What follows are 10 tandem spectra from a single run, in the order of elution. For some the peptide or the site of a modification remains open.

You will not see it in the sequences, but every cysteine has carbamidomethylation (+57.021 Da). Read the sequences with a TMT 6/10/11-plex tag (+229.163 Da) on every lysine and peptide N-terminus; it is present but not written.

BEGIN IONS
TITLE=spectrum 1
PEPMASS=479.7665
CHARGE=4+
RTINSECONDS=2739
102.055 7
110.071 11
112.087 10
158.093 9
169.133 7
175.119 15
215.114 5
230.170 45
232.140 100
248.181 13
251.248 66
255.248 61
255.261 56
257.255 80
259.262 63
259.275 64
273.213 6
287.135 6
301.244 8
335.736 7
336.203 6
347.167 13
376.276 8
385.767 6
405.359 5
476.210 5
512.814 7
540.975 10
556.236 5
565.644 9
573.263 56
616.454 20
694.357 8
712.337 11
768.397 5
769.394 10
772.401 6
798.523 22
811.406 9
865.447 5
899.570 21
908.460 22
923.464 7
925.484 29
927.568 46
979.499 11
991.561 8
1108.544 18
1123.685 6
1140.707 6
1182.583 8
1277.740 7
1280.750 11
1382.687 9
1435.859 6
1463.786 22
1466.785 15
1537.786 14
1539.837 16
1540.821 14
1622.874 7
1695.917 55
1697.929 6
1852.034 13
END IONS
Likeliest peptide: M[+15.9949]KQEPVRPEDGR (prob. 0.99)
Precursor error: +0.9 ppm | Cleavages seen: 8 of 11 | Protein: Ras homolog gene family, member A (MGAL_10B023051, A0A8B6BV11) | Precursor neutral mass: 1915.037 Da
Fragment assignments: 175.119 y1; 232.140 y2; 347.167 y3; 476.210 y4; 573.263 y5; 287.135 y5 2+; 925.484 y8; 1182.583 y10; 1539.837 y11; 991.561 b4; 158.093 y1-NH3; 215.114 y2-NH3; 556.236 y5-NH3; 712.337 y6-NH3; 811.406 y7-NH3; 908.460 y8-NH3; 798.523 b3-CH4SO; 927.568 b4-CH4SO; 1123.685 b6-CH4SO; 102.055 imm. E; 112.087 imm. R-NH3; 230.170 cleaved tag

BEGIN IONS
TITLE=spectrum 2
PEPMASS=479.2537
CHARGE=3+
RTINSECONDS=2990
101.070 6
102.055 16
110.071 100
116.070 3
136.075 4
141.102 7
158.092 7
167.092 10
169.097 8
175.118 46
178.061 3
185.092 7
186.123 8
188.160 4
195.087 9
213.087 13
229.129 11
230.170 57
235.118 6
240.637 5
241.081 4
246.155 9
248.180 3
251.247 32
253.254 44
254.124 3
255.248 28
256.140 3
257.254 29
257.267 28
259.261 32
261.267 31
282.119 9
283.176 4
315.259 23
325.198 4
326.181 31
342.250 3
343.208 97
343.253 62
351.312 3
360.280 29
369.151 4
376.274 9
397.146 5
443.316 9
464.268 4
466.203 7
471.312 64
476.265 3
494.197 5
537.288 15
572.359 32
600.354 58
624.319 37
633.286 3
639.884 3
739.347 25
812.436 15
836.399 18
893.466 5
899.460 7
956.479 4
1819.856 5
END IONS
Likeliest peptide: LQEPDSGHPAR (prob. 0.99)
Precursor error: -1.8 ppm | Cleavages seen: 10 of 10 | Precursor neutral mass: 1434.739 Da
Fragment assignments: 175.118 y1; 246.155 y2; 343.208 y3; 240.637 y4 2+; 537.288 y5; 624.319 y6; 739.347 y7; 836.399 y8; 343.253 b1; 471.312 b2; 600.354 b3; 812.436 b5; 899.460 b6; 956.479 b7; 158.092 y1-NH3; 229.129 y2-NH3; 325.198 y3-H2O; 326.181 y3-NH3; 315.259 a1; 443.316 a2; 572.359 a3; 141.102 int. PA-CO; 167.092 int. GH-CO; 169.097 int. PA; 185.092 int. PD-CO; 195.087 int. GH; 213.087 int. PD; 235.118 int. HP; 282.119 int. SGH; 397.146 int. DSGH; 494.197 int. PDSGH; 101.070 imm. Q; 102.055 imm. E; 110.071 imm. H; 230.170 cleaved tag

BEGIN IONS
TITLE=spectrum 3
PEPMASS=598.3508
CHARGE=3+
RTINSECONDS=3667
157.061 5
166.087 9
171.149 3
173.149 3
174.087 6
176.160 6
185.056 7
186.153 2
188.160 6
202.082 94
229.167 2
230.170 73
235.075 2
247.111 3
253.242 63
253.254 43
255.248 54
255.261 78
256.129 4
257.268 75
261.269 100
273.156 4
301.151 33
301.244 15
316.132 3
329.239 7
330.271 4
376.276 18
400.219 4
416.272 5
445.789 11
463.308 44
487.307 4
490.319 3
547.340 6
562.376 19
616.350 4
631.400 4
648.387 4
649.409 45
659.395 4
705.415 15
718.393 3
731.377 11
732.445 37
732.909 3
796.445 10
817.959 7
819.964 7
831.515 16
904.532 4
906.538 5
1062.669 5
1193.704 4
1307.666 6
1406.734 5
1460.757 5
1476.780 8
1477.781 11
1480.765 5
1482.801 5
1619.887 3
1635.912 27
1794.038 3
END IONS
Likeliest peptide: VSAEDKGTGNK (prob. 0.90)
Precursor error: +0.4 ppm | Cleavages seen: 10 of 10 | Precursor neutral mass: 1792.031 Da
Fragment assignments: 376.276 y1; 490.319 y2; 547.340 y3; 648.387 y4; 705.415 y5; 1062.669 y6; 732.909 y10 2+; 329.239 b1; 416.272 b2; 487.307 b3; 616.350 b4; 731.377 b5; 301.244 a1; 230.170 cleaved tag

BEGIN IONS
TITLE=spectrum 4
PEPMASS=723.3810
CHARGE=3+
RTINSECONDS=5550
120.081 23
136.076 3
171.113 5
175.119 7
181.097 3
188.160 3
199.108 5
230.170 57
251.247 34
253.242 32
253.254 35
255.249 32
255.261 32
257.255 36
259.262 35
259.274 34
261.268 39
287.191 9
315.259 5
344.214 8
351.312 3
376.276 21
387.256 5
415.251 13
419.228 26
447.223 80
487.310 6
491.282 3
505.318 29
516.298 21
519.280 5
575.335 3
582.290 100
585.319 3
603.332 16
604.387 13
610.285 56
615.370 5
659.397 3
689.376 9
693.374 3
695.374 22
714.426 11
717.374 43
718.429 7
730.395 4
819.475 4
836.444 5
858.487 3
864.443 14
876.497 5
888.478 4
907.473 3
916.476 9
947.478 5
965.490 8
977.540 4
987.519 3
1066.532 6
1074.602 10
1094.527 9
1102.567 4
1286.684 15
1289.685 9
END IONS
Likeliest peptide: NATSNFTEPTGTNVEK (prob. 0.99)
Precursor error: +2.3 ppm | Cleavages seen: 15 of 15 | Protein: NADH dehydrogenase [ubiquinone] 1 alpha subcomplex subunit 11 (MGAL_10B031310, A0A8B6EXL9) | Precursor neutral mass: 2167.121 Da
Fragment assignments: 376.276 y1; 505.318 y2; 604.387 y3; 718.429 y4; 819.475 y5; 876.497 y6; 977.540 y7; 1074.602 y8; 344.214 b1; 415.251 b2; 516.298 b3; 603.332 b4; 717.374 b5; 864.443 b6; 965.490 b7; 1094.527 b8; 487.310 y2-H2O; 858.487 y6-H2O; 1286.684 y10-H2O; 585.319 b4-H2O; 947.478 b7-H2O; 387.256 a2; 575.335 a4; 689.376 a5; 836.444 a6; 1066.532 a8; 120.081 imm. F; 230.170 cleaved tag

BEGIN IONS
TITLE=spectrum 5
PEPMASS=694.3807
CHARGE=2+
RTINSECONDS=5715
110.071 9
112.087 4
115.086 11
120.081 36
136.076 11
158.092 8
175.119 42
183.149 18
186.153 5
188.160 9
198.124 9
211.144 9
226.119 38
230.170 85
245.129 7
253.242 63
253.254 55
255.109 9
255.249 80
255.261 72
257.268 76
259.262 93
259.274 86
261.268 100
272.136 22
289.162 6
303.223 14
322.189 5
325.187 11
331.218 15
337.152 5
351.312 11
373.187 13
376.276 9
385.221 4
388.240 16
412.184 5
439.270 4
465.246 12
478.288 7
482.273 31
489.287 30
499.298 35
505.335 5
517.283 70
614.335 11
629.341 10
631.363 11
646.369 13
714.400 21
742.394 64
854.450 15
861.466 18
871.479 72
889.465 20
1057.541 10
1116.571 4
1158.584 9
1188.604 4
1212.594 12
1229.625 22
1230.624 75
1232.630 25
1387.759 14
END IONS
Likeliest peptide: TGEPQFPLNR (prob. 0.99)
Precursor error: +0.7 ppm | Cleavages seen: 8 of 9 | Protein: Uncharacterized protein (MGAL_10B079211, A0A8B6EH93) | Precursor neutral mass: 1386.747 Da
Fragment assignments: 175.119 y1; 289.162 y2; 499.298 y4; 646.369 y5; 871.479 y7; 1057.541 y9; 331.218 b1; 388.240 b2; 517.283 b3; 614.335 b4; 742.394 b5; 889.465 b6; 158.092 y1-NH3; 272.136 y2-NH3; 385.221 y3-NH3; 482.273 y4-NH3; 629.341 y5-NH3; 854.450 y7-NH3; 303.223 a1; 489.287 a3; 714.400 a5; 861.466 a6; 1387.759 precursor; 325.187 int. PLN; 373.187 int. PQF; 412.184 int. GEPQ; 112.087 imm. R-NH3; 120.081 imm. F; 230.170 cleaved tag

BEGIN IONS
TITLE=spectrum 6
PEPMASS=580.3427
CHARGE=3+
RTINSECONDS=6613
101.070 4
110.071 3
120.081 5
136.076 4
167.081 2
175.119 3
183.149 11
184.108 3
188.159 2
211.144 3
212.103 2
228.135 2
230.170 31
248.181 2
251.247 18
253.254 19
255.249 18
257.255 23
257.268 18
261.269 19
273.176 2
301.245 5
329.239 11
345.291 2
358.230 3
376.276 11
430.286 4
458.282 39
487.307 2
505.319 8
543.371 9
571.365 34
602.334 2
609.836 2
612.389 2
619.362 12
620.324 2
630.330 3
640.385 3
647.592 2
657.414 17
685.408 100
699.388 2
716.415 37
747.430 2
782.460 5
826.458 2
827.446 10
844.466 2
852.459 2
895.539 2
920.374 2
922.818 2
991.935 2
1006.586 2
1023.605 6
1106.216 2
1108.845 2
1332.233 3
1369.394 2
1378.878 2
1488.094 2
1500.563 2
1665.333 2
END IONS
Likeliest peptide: VELNPIQPNEK (prob. 0.99)
Precursor error: +1.8 ppm | Cleavages seen: 10 of 10 | Protein: Thymosin beta (MGAL_10B004180, A0A8B6DGC1) | Precursor neutral mass: 1738.006 Da
Fragment assignments: 376.276 y1; 505.319 y2; 619.362 y3; 716.415 y4; 844.466 y5; 329.239 b1; 458.282 b2; 571.365 b3; 685.408 b4; 782.460 b5; 895.539 b6; 1023.605 b7; 487.307 y2-H2O; 602.334 y3-NH3; 699.388 y4-NH3; 826.458 y5-H2O; 827.446 y5-NH3; 1006.586 b7-NH3; 301.245 a1; 430.286 a2; 543.371 a3; 657.414 a4; 183.149 int. PI-CO; 184.108 int. NP-CO; 211.144 int. PI; 212.103 int. NP; 228.135 int. LN; 101.070 imm. Q; 230.170 cleaved tag

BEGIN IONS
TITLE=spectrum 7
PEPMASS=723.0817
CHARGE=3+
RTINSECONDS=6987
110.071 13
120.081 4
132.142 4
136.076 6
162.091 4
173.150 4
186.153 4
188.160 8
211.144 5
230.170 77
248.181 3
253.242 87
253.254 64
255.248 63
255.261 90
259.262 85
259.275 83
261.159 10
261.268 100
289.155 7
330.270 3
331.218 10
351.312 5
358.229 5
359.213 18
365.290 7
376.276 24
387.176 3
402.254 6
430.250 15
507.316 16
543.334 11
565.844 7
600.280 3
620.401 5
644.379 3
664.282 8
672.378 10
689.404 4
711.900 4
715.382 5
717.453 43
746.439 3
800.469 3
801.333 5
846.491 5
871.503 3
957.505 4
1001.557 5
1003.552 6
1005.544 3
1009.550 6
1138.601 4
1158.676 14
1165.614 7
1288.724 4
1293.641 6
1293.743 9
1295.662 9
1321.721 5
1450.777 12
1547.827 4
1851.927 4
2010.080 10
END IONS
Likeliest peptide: EALEKEYEPLMK (prob. 0.99)
Precursor error: +0.8 ppm | Cleavages seen: 11 of 11 | Precursor neutral mass: 2166.223 Da
Fragment assignments: 376.276 y1; 507.316 y2; 620.401 y3; 717.453 y4; 846.491 y5; 1009.550 y6; 1138.601 y7; 359.213 b1; 430.250 b2; 543.334 b3; 672.378 b4; 1158.676 b6; 1450.777 b8; 1547.827 b9; 331.218 a1; 402.254 a2; 644.379 a4; 136.076 imm. Y; 230.170 cleaved tag

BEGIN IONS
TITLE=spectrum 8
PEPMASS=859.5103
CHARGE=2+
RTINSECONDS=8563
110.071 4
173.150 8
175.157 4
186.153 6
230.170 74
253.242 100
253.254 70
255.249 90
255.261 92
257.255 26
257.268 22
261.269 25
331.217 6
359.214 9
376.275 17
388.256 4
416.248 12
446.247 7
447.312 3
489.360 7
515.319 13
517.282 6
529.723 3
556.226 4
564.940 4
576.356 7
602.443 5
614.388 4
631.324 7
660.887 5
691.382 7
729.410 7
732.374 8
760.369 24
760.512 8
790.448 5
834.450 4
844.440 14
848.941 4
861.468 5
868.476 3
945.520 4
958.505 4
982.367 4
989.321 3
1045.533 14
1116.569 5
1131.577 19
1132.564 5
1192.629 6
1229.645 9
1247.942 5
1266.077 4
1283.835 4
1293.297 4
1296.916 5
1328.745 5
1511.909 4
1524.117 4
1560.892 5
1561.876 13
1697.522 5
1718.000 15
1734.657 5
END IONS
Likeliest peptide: ESANEVVSAILK (prob. 0.90)
Precursor error: +1.9 ppm | Cleavages seen: 10 of 11 | Protein: Receptor ligand binding region domain-containing protein (MGAL_10B090622, A0A8B6HC44) | Precursor neutral mass: 1717.006 Da
Fragment assignments: 376.275 y1; 489.360 y2; 602.443 y3; 760.512 y5; 359.214 b1; 446.247 b2; 517.282 b3; 631.324 b4; 760.369 b5; 958.505 b7; 1045.533 b8; 1116.569 b9; 331.217 a1; 732.374 a5; 1718.000 precursor; 230.170 cleaved tag

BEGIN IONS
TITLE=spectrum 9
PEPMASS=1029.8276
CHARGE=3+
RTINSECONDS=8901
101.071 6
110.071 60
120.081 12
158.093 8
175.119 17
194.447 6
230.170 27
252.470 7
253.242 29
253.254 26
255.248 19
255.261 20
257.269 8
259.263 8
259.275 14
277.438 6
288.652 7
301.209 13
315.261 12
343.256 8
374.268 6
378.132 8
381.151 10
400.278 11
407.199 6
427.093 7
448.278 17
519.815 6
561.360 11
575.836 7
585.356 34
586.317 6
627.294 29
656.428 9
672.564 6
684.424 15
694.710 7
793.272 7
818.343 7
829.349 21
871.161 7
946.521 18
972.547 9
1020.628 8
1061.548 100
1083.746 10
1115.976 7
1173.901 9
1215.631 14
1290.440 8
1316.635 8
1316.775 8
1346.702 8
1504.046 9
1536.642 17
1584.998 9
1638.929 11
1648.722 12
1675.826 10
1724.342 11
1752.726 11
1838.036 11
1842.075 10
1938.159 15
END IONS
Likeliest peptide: IGGQVFDDHQLLVNSQYDSDSMSFR (prob. 0.90)
Precursor error: +0.1 ppm | Cleavages seen: 10 of 24 | Protein: Obscurin-RhoGEF (MGAL_10B050380, A0A8B6D3Z8) | Precursor neutral mass: 3086.461 Da
Fragment assignments: 175.119 y1; 627.294 y5; 829.349 y7; 1648.722 y14; 343.256 b1; 400.278 b2; 585.356 b4; 684.424 b5; 946.521 b7; 1061.548 b8; 158.093 y1-NH3; 315.261 a1; 656.428 a5; 378.132 int. FDD; 381.151 int. DHQ; 101.071 imm. Q; 110.071 imm. H; 120.081 imm. F; 230.170 cleaved tag

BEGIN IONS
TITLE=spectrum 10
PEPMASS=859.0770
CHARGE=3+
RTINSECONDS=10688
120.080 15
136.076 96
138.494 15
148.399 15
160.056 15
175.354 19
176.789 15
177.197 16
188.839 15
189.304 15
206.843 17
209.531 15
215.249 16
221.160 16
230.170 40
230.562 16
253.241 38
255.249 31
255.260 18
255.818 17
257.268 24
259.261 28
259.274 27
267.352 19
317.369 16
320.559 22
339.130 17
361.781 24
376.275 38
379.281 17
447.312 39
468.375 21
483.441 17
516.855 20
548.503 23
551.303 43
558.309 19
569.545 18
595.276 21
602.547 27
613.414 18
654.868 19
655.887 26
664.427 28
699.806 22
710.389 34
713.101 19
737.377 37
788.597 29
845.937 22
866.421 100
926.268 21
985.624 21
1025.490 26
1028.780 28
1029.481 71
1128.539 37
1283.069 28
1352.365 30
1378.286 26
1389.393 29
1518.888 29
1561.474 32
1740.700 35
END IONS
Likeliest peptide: ASYWEYVYEDSM[+15.9949]DMIAK (prob. 0.50) or ASYWEYVYEDSMDM[+15.9949]IAK (prob. 0.40)
Protein: Citrate synthase (MGAL_10B048303, A0A8B6C153) | Precursor neutral mass: 2574.209 Da
Fragment assignments (best match): 376.275 y1; 447.312 y2; 551.303 b3; 737.377 b4; 866.421 b5; 1029.481 b6; 1128.539 b7; 136.076 imm. Y; 230.170 cleaved tag

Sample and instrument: This sample is of Mytilus galloprovincialis origin. Conditions of this sample: material: oocytes; multiplexed conditions: seawater control, DMSO 1.5 M, ethylene glycol 1.5 M, each cryoprotectant with flash freezing or monitored slow freezing; fraction: 4. Enzymatic digestion was performed using trypsin. Run on LTQ Orbitrap Elite.